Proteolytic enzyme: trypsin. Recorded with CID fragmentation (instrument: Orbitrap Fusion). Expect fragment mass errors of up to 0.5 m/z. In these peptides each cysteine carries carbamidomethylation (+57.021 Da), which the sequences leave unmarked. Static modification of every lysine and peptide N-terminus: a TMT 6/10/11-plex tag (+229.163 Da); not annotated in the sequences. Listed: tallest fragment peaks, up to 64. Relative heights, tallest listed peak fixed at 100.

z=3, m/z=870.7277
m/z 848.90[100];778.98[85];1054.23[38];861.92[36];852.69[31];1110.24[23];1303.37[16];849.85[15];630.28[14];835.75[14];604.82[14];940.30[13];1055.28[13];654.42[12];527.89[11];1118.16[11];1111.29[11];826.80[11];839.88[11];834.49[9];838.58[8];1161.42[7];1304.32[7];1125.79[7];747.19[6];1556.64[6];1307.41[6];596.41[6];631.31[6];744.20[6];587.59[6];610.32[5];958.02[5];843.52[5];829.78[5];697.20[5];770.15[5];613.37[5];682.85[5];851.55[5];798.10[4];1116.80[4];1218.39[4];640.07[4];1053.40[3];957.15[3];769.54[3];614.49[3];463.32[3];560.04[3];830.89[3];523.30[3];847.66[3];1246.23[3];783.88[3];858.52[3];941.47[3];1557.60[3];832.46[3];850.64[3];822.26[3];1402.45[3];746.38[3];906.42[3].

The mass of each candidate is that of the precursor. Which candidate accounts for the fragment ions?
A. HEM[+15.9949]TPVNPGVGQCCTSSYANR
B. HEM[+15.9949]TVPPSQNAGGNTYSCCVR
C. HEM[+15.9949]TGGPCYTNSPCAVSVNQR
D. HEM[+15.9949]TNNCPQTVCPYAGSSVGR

A

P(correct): 99%
Identified fragments:
- 778.98: y14++
- 1054.23: b7+
- 1303.37: y11+
- 835.75: y15++
- 604.82: b9++
- 940.30: b6+
- 1055.28: b7+ 13C
- 654.42: b10++
- 527.89: b7++
- 1118.16: y9+
- 826.80: b13++ or y15-H2O++
- 1161.42: b19++
- 1304.32: y11+ 13C
- 1125.79: b18++
- 1556.64: y14+
- 1307.41: b10+
- 744.20: b4+
- 697.20: y6+
- 682.85: b11++
- 798.10: y7+
- 1218.39: b20++
- 1246.23: y10+
- 941.47: b6+ 13C
- 1557.60: y14+ 13C
- 1402.45: y12+